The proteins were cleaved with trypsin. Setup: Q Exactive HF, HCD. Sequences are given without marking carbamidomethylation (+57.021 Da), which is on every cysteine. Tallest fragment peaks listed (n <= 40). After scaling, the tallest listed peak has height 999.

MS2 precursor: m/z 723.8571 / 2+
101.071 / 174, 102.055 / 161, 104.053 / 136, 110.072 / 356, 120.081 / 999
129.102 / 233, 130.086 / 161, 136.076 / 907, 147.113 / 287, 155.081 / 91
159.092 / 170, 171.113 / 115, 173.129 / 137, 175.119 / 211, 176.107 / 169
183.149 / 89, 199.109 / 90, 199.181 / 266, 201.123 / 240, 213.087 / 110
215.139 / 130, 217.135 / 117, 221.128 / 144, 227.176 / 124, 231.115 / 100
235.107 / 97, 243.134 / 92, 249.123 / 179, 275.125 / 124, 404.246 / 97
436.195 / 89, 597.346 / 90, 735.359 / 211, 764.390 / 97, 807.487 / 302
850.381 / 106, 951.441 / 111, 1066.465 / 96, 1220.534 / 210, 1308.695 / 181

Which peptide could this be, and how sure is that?
ILGPDTDWLTCR 99%

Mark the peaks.
| m/z | ion |
|---|---|
| 159.09 | immonium W |
| 175.12 | y1 |
| 199.18 | a2 |
| 227.18 | b2 |
| 436.20 | y3 |
| 735.36 | y5 |
| 850.38 | y6 |
| 951.44 | y7 |
| 1066.47 | y8 |
| 1220.53 | y10 |

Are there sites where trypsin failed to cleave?
Zero missed sites.